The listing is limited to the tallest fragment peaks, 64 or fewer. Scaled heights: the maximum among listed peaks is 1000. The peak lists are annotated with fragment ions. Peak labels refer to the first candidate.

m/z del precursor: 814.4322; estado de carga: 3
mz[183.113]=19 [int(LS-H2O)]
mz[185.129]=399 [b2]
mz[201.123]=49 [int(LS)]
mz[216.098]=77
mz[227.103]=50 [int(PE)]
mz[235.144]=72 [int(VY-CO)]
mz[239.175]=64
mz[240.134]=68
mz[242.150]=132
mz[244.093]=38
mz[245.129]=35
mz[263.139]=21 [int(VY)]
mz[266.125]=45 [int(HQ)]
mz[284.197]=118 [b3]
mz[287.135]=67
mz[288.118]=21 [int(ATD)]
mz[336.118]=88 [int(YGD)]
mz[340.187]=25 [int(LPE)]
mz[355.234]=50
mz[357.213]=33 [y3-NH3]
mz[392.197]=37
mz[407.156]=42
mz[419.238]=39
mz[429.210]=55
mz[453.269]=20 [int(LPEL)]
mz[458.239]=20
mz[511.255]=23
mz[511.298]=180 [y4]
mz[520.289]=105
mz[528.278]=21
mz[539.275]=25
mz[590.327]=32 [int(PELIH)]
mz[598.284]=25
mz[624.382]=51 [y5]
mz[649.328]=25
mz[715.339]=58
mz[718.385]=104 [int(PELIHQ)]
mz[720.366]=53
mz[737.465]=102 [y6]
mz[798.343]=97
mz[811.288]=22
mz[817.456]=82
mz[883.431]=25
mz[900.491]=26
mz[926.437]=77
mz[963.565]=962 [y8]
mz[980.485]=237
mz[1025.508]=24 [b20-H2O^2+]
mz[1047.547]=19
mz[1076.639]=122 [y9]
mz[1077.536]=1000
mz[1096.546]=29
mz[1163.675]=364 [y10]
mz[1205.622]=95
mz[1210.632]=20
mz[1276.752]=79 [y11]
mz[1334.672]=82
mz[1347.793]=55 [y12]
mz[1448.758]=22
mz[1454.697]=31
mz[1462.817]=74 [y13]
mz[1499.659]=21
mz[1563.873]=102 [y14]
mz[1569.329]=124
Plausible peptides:
1) LAVYGDMGATDALSLPELIHQVK, secure, 99%
PTMs: none
Chemical formula: C109H177N27O34S
Monoisotopic mass: 2440.2672 Da
Matched intensity: 51%
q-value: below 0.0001
From protein: Purple acid phosphatase (A0A3Q0KN95)

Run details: The sample under study is from Schistosoma mansoni. The sample: material: esophageal fragment; time: adult, 45 days after mouse infection. Proteins were cut into peptides with trypsin.